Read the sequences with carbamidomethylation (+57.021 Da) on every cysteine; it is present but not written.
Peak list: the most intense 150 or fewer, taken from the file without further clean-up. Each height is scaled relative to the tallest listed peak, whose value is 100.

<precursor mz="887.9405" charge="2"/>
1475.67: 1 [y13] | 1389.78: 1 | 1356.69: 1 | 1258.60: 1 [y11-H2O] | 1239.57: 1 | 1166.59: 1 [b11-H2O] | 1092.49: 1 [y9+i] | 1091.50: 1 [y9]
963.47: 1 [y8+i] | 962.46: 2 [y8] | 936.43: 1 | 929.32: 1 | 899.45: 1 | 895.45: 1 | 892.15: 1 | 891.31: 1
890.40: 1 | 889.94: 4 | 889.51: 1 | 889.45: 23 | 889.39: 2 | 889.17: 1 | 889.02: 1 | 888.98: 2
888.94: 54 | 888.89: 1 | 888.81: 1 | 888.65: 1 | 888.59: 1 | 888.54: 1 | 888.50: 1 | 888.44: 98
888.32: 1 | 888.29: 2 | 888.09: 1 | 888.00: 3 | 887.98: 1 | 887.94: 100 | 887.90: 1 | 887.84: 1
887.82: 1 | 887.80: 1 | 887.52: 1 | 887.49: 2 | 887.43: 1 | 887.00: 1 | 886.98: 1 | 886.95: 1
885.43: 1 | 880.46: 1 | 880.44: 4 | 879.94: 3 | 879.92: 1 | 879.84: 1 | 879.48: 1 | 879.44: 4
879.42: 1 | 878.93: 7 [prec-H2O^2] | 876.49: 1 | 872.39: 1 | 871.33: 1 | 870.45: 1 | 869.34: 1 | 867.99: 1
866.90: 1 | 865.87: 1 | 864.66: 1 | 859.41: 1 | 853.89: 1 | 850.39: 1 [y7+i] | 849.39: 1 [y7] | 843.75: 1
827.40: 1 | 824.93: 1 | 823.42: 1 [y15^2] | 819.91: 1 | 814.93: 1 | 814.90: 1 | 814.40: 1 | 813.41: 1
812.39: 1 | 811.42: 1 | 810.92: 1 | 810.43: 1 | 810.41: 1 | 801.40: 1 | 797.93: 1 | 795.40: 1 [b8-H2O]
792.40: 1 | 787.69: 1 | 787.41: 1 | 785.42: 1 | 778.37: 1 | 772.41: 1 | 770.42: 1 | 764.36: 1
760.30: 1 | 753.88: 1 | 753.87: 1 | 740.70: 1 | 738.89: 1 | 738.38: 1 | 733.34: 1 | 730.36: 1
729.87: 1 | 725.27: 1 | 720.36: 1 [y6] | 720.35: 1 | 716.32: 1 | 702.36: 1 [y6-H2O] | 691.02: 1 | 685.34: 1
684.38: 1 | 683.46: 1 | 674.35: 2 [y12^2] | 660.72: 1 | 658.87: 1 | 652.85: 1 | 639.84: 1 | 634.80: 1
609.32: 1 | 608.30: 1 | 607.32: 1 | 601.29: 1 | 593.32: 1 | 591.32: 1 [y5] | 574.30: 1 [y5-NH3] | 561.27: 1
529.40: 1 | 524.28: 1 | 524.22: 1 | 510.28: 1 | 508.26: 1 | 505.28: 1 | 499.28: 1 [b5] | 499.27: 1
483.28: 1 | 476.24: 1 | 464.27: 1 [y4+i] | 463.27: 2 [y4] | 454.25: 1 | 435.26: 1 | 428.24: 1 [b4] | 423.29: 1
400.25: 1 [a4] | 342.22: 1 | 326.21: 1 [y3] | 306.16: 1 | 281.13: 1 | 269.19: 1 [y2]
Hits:
* EGIQAGKELEEQHGIH: 0.99
Modified residues: none
Chemical formula: C75H119N23O27
Mass error: +1.1 ppm
Matched intensity: 6%
Bonds covered: 12 of 15
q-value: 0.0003
Protein match: Transaldolase (TALDO1, P37837)
Protein positions: 148-163
Organism: Homo sapiens
Peptide ends: one end was not made by the enzyme
Stretches of unproven order: G2-I3, G6-K7, I15-H16

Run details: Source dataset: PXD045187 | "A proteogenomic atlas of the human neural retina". The material is from Homo sapiens. Recorded for this sample: material: neural retina; clinical group: healthy (no visual impairment). Cleaved with chymotrypsin. Data were collected on timsTOF Pro 2. The fragment scans are low resolution (about ±0.5 m/z).